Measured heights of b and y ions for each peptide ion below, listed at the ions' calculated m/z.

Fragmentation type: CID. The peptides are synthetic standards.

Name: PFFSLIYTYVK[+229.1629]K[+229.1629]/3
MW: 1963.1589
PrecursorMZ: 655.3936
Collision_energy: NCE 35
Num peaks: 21
245.1284 100 b2+
367.2704 280 y2++
376.2757 160 y1+
392.1969 110 b3+
416.8047 440 y3++
479.2289 70 b4+
498.3363 450 y4++
548.8602 400 y5++
592.3130 270 b5+
630.3918 999 y6++
686.9338 809 y7++
705.3970 320 b6+
743.4759 270 y8++
786.9919 470 y9++
794.9525 100 b11++
860.5261 859 y10++
868.4603 120 b7+
934.0603 120 y11++
969.5081 70 b8+
1132.5714 30 b9+
1231.6398 40 b10+

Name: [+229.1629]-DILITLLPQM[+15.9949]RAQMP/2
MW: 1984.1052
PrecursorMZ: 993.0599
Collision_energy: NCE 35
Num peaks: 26
345.1971 100 b1+
375.1697 10 y3+
458.2812 90 b2+
571.3653 170 b3+
600.8150 40 y10++
602.3079 20 y5+
684.4493 200 b4+
749.3433 30 y6+
764.4229 490 y13++
770.4601 30 b11++
785.4970 170 b5+
805.9787 50 b12++
820.9650 20 y14++
870.0080 340 b13++
877.4019 70 y7+
898.5811 260 b6+
935.5282 999 b14++
974.4547 320 y8+
1011.6652 350 b7+
1087.5387 110 y9+
1200.6228 60 y10+
1301.6704 90 y11+
1414.7545 60 y12+
1527.8386 30 y13+
1610.9501 10 b12+
1640.9226 20 y14+

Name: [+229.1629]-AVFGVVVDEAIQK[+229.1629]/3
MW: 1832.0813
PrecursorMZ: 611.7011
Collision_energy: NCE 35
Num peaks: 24
252.6708 11 y2++
301.2073 43 b1+
309.2128 43 y3++
344.7314 107 y4++
376.2757 731 y1+
400.2757 32 b2+
409.2527 11 y5++
466.7661 43 y6++
504.3343 999 y2+
516.3004 21 y7++
547.3442 32 b3+
565.8346 43 y8++
604.3656 21 b4+
617.4184 204 y3+
688.4555 64 y4+
703.4340 183 b5+
766.9479 11 y12++
802.5024 268 b6+
817.4981 21 y5+
901.5709 236 b7+
932.5250 21 y6+
1016.5978 32 b8+
1145.6404 21 b9+
1216.6775 64 b10+

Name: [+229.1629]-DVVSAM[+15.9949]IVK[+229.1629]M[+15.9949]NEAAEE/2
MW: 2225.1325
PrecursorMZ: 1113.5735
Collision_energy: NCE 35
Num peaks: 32
345.1971 209 b1+
444.2656 165 b2+
543.3340 252 b3+
630.3660 154 b4+
662.2628 22 y6+
701.4031 165 b5+
709.4281 143 b9++
763.3756 22 y11++
782.9458 55 b10++
798.8942 44 y12++
809.2982 77 y7+
839.9672 99 b11++
842.4102 11 y13++
848.4385 132 b6+
891.9444 44 y14++
904.4885 373 b12++
940.0071 230 b13++
941.4786 88 y15++
961.5226 165 b7+
975.5256 680 b14++
1040.0470 999 b15++
1060.5909 406 b8+
1166.5560 230 y8+
1265.6245 154 y9+
1378.7085 77 y10+
1417.8489 110 b9+
1525.7439 44 y11+
1564.8843 22 b10+
1596.7810 33 y12+
1683.8131 88 y13+
1782.8815 33 y14+
1881.9500 44 y15+

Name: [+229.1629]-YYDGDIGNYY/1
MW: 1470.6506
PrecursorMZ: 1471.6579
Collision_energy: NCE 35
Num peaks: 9
556.2969 60 b2+
671.3238 649 b3+
728.3453 40 b4+
843.3722 999 b5+
956.4563 280 b6+
1013.4777 130 b7+
1079.4316 20 y9+
1127.5206 410 b8+
1290.5840 480 b9+

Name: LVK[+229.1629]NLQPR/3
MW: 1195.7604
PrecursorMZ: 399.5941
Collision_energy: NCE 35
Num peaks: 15
175.1190 120 y1+
200.6188 20 y3++
213.1598 90 b2+
257.1608 20 y4++
272.1717 160 y2+
285.7125 110 b3++
314.1823 30 y5++
342.7339 130 b4++
463.3052 90 b6++
492.8112 999 y6++
513.3143 90 y4+
542.3455 40 y7++
570.4177 60 b3+
627.3573 90 y5+
684.4606 20 b4+

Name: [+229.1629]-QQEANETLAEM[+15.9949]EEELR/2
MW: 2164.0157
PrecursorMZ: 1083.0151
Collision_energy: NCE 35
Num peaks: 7
615.3300 999 b3+
929.4526 999 b6+
1022.4459 999 y8+
1030.5002 999 b7+
1143.5844 500 b8+
1214.6215 500 b9+
1343.6641 999 b10+

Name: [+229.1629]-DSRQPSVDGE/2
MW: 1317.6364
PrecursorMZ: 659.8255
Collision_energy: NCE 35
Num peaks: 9
345.1971 50 b1+
450.7405 30 b6++
500.2747 50 b7++
557.7881 999 b8++
586.2989 30 b9++
588.3303 10 b3+
603.2620 20 y6+
716.3889 10 b4+
974.4537 40 y9+

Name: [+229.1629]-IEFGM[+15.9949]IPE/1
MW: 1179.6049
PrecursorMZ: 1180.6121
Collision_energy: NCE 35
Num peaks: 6
472.2969 70 b2+
619.3653 70 b3+
676.3867 80 b4+
823.4221 440 b5+
936.5062 999 b6+
1033.5590 40 b7+

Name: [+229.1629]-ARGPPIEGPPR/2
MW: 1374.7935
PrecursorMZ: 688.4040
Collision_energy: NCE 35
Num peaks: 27
272.1717 20 y2+
301.2073 40 b1+
334.6899 10 y6++
354.7213 20 b5++
369.2245 30 y3+
383.2163 20 y7++
411.2634 20 b6++
426.2459 999 y4+
431.7427 10 y8++
457.3084 120 b2+
475.7847 110 b7++
504.2954 70 b8++
514.3299 60 b3+
538.3040 40 y10++
552.8218 140 b9++
555.2885 30 y5+
601.3481 110 b10++
611.3827 70 b4+
668.3726 110 y6+
765.4254 10 y7+
821.5195 70 b6+
862.4781 140 y8+
919.4996 300 y9+
950.5621 949 b7+
1007.5836 120 b8+
1104.6364 10 b9+
1201.6891 100 b10+

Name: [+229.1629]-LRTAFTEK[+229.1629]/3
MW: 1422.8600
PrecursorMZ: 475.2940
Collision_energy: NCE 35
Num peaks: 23
250.1813 70 b2++
300.7052 70 b3++
303.6866 30 y3++
336.2237 30 b4++
343.2543 40 b1+
376.2757 380 y1+
377.2209 90 y4++
409.7579 90 b5++
412.7394 10 y5++
460.2818 999 b6++
463.2632 180 y6++
499.3554 100 b2+
505.3183 270 y2+
524.8030 180 b7++
541.3138 40 y7++
600.4031 20 b3+
606.3660 290 y3+
671.4402 20 b4+
753.4344 70 y4+
818.5086 20 b5+
824.4716 40 y5+
925.5192 30 y6+
1048.5989 20 b7+

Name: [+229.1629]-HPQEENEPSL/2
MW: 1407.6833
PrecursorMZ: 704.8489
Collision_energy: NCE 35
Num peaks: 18
219.1339 30 y2+
316.1867 480 y3+
367.2291 160 b1+
425.7165 10 b5++
445.2293 30 y4+
482.7379 80 b6++
547.2592 210 b7++
559.2722 20 y5+
592.3405 70 b3+
595.7856 230 b8++
639.3016 270 b9++
688.3148 110 y6+
721.3831 60 b4+
817.3574 20 y7+
850.4257 100 b5+
964.4686 100 b6+
1042.4688 110 y9+
1093.5111 999 b7+